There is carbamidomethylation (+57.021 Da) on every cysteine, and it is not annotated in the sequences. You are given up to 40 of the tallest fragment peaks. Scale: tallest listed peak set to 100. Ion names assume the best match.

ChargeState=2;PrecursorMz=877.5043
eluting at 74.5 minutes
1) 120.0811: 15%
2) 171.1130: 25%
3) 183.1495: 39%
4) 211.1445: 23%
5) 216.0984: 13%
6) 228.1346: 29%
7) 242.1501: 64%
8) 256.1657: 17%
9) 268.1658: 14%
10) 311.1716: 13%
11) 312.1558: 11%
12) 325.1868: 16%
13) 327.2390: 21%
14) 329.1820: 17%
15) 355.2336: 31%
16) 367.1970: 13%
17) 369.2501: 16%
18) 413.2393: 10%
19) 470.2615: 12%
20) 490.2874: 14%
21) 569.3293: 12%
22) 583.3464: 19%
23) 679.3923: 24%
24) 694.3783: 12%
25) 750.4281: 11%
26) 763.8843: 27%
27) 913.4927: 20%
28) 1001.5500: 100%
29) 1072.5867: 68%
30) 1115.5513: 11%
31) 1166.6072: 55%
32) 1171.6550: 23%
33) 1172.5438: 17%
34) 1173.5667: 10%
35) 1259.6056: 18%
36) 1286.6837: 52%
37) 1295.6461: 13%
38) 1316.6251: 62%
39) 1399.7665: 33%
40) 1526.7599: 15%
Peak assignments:
490.2874	y4
1001.5500	y9
1072.5867	y10 +A
1171.6550	y11 +V
1286.6837	y12 +D
1399.7665	y13 +L
171.1130	b2 +VA
242.1501	b3 +A
355.2336	b4 +L
583.3464	b6 +LD
327.2390	a4
183.1495	PL-CO internal
211.1445	PL internal
256.1657	AAL internal
268.1658	VAP internal
369.2501	AALL internal
413.2393	ALLD internal
Candidate: VAALLDVAPLSDVTEIK - 0.99
Modifications: none | Chemical formula: C79H136N18O26 | Calculated monoisotopic mass: 1752.9873 Da | Precursor error: +3.8 ppm | Bond coverage: 8 of 16 | From protein: Electron transfer flavoprotein subunit alpha (LOC116297087, A0A6P8HXJ6) | Position in protein: 131-147 | Order taken from the database: V1-A2, P9-V13, T14-K17

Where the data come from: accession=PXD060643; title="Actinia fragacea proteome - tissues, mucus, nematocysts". The sample was sourced from Actinia fragacea. Experimental condition: extract: SDT buffer protein extract, trypsin digest. Proteolysis was carried out with trypsin. These are HCD spectra acquired on Q Exactive HF.